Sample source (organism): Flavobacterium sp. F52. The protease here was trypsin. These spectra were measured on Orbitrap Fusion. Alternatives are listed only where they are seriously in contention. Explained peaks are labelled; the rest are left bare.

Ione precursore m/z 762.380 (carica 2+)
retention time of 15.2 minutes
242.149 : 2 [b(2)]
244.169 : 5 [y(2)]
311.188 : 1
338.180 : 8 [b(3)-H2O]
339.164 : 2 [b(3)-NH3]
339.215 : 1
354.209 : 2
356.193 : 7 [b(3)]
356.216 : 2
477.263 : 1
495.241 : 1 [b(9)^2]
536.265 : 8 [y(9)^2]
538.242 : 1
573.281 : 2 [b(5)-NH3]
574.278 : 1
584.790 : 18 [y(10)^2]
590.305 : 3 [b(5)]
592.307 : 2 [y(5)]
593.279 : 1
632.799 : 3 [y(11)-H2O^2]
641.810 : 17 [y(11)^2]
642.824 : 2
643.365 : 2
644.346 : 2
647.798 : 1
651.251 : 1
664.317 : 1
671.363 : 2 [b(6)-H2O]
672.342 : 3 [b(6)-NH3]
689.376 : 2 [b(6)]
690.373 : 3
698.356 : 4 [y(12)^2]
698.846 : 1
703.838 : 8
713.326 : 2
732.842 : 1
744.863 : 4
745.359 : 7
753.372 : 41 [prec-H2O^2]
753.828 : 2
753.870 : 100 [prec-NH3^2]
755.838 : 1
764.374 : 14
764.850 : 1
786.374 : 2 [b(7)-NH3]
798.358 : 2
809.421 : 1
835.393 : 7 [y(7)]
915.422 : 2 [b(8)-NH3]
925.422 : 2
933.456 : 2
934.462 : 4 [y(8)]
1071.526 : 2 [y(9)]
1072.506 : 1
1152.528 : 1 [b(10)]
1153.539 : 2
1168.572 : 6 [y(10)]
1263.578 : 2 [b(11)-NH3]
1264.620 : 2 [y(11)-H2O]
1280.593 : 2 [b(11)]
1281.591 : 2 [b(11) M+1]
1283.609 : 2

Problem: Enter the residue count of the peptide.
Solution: It has 13 residues.

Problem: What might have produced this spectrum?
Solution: QINPHVNEGYQPK
Certainty: 99%
Lower-ranked matches: none close